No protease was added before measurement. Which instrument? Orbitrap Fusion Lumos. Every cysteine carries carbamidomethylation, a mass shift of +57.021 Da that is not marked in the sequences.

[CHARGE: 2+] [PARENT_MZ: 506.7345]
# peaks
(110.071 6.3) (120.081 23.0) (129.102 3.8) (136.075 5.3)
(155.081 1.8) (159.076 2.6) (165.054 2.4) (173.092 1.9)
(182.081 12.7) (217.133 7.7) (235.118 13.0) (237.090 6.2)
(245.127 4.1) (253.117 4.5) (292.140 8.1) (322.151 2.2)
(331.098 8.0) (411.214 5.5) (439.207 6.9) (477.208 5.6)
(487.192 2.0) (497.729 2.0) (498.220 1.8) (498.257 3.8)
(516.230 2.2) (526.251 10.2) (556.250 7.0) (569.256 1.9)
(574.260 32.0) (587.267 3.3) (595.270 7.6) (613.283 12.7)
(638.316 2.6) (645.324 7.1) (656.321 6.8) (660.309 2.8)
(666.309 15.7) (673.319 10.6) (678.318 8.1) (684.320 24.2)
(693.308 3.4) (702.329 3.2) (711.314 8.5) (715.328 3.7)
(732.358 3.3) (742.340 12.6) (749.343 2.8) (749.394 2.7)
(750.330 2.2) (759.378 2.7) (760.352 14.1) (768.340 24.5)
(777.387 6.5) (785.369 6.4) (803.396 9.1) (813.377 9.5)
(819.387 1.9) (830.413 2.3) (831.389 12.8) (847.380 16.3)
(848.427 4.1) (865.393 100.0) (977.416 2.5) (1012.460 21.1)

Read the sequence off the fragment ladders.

Converting the precursor at m/z 506.7345 (2+) to neutral mass gives 1011.454 Da.

With water plus a proton (19.018) as the starting point, the y ladder from the C-terminus reads:
y1 182.081: +163.063 = Y
y2 253.117: +71.036 = A
y4 477.208: +224.091 = a gap (could be H + S, in either order)
y5 574.260: +97.052 = P
y6 711.314: +137.054 = H
y7 768.340: +57.026 = G
y8 865.393: +97.053 = P
From the last y ion up to MH+: 147.07 = F

b fragments, read from the N-terminus, starting with one proton (1.007):
b2 245.127: +244.120 = a gap (could be F + P, or L/I + M, in either order)
b4 439.207: +194.080 = a gap (could be G + H, in either order)
b6 673.319: +234.112 = a gap (could be A + Y, or F + S, or H + P, in either order)
b7 760.352: +87.033 = S
b8 831.389: +71.037 = A
From the final b ion to the full peptide (MH+, water subtracted): 163.06 = Y

The complement of y 477.208 lies 137.06 from b 673.319: H

The assignment is FPGHPHSAY, and calculation gives its mass as 1011.456 Da.

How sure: very strong, 99%
Labelled peaks:
110.071	Imm-H
120.081	Imm-F
136.075	Imm-Y
155.081	int(PG)
159.076	int(SA)
182.081	y1
217.133	a2
235.118	int(HP)
245.127	b2
253.117	y2
292.140	int(PGH)
322.151	int(PHS)
411.214	a4
439.207	b4
477.208	y4
497.729	precursor-H2O++
498.220	precursor-NH3++
526.251	int(PGHPH)
556.250	y5-H2O
574.260	y5
613.283	int(PGHPHS)
645.324	a6
673.319	b6
693.308	y6-H2O
711.314	y6
732.358	a7
742.340	b7-H2O
750.330	y7-H2O
760.352	b7
768.340	y7
803.396	a8
813.377	b8-H2O
831.389	b8
847.380	y8-H2O
865.393	y8
1012.460	precursor